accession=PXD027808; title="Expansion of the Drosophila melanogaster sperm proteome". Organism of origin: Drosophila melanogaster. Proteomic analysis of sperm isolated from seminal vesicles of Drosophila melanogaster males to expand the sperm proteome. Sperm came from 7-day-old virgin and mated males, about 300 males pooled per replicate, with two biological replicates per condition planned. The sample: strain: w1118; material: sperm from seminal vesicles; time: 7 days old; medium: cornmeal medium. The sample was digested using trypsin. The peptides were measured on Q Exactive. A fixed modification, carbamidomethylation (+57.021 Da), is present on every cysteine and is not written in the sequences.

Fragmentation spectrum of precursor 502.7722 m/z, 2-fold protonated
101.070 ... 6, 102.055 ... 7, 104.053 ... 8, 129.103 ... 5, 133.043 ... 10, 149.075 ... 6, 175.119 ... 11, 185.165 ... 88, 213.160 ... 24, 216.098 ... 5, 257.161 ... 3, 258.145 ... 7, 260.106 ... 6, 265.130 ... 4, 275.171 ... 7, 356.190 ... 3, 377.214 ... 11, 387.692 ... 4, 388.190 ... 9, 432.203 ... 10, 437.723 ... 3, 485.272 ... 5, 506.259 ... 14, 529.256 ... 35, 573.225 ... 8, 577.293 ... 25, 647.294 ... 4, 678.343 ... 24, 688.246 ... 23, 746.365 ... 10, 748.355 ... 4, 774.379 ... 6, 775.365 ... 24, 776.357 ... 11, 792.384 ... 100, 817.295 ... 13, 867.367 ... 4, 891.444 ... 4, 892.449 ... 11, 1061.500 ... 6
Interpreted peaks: 175.119: y1, 377.214: y3, 506.259: y4, 577.293: y5, 678.343: y6, 792.384: y7, 891.444: y8, 213.160: b2, 774.379: y7-H2O, 775.365: y7-NH3, 387.692: y7-H2O++, 437.723: y8-NH3++, 185.165: a2, 216.098: internal NT, 102.055: imm E
First choice: LVNTAETTR
Conf.: 99%
PTMs: none
Calculated monoisotopic mass: 1003.5298 Da
Mass error: +0.0 ppm
Precursor neutral mass: 1003.530 Da
Termini: one end was not made by the enzyme
Order not fixed by the main ion series: none